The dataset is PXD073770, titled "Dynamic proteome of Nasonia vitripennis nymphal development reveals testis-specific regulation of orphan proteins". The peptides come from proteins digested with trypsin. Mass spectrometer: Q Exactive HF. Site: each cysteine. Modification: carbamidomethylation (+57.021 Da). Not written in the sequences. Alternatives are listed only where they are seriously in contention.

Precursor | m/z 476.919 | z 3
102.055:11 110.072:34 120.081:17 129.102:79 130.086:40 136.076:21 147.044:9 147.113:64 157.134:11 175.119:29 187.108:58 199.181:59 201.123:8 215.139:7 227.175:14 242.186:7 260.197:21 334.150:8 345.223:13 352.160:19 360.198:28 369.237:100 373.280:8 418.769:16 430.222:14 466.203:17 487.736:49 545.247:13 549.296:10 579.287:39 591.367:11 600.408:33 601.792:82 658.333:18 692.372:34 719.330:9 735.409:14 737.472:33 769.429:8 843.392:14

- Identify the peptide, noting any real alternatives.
  1. LILDDREVDQGR (confidence 99%)

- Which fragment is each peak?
  102.055 -> imm(E), 175.119 -> y1, 199.181 -> a2, 227.175 -> b2, 360.198 -> y3, 430.222 -> y7++, 487.736 -> y8++, 545.247 -> y9++, 601.792 -> y10++, 658.333 -> y11++
Looks chimeric with: DVHNILLK [z=2] - 147.113 -> y1, 260.197 -> y2, 352.160 -> b3, 373.280 -> y3, 466.203 -> b4, 579.287 -> b5, 600.408 -> y5, 692.372 -> b6